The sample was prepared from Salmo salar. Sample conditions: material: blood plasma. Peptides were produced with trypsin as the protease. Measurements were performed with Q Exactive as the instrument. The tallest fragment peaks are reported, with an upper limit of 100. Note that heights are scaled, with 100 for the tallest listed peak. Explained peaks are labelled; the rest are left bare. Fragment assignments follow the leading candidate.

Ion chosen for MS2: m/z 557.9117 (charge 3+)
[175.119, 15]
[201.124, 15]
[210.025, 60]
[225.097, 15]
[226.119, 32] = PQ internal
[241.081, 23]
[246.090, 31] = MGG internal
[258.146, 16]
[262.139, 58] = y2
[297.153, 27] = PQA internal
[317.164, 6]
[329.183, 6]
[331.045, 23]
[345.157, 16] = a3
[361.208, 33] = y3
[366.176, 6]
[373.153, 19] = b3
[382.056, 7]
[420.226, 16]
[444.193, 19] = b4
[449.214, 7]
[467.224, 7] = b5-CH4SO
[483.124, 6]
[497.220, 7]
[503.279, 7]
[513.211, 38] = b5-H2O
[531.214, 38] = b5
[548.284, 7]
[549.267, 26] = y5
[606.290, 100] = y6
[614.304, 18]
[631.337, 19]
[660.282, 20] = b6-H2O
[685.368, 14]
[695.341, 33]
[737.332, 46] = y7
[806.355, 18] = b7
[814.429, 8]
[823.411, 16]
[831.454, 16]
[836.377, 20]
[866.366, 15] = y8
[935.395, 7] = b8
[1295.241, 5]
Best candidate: M[Oxidation]PQASFQEMGGMVDK
Confidence: very high, 99%
Close rivals: nothing close
Theoretical neutral mass: 1670.7102 Da | Share of listed intensity explained: 58% | Protein match: Albumin 1 (alb1, P21848) | Position in protein: 241-255 | Taxon: Salmo salar | Order not fixed by the main ion series: M1-Q3, F6-Q7, G11-M12, D14-K15